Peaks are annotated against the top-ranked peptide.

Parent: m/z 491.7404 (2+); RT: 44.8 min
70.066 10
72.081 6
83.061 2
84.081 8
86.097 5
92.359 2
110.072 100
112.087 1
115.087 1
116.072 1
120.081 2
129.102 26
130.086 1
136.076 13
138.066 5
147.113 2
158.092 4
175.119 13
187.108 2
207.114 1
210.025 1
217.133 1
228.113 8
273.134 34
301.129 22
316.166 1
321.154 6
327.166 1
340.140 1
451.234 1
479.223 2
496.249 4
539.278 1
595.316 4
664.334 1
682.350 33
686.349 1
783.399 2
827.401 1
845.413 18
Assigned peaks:
175.119,y1+ +R
496.249,y4+ +SAY
595.316,y5+ +V
682.350,y6+ +S
845.413,y7+ +Y
301.129,b2+ +HY
158.092,y1-NH3+
321.154,y2-NH3+
479.223,y4-NH3+
664.334,y6-H2O+
827.401,y7-H2O+
273.134,a2+
187.108,internal SV
72.081,Imm-V
110.072,Imm-H
112.087,Imm-R-NH3
136.076,Imm-Y
Sequences that fit:
1) HYSVSAYR (confidence 0.99)
Modifications: none
Formula: C44H63N13O13
Monoisotopic mass: 981.4668 Da
Share of listed intensity explained: 76%
Bonds covered: 5 of 7
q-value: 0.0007
Order not shown by the fragments: S5-Y7

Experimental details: Material from Glycine max was analysed. Soybean seeds were inoculated with the rhizobacteria Rhizobium sp. SL42, Hydrogenophaga sp. SL48, or both, with or without Bradyrhizobium japonicum, and grown under optimal or 150 mM NaCl conditions. Leaf proteomes were compared between inoculated and control plants to study growth promotion and salt stress responses. Experimental condition: material: leaf; setting: growth chamber, vermiculite; time: 28 days after planting. Cleavage enzyme: trypsin. The spectra were recorded on Q Exactive HF.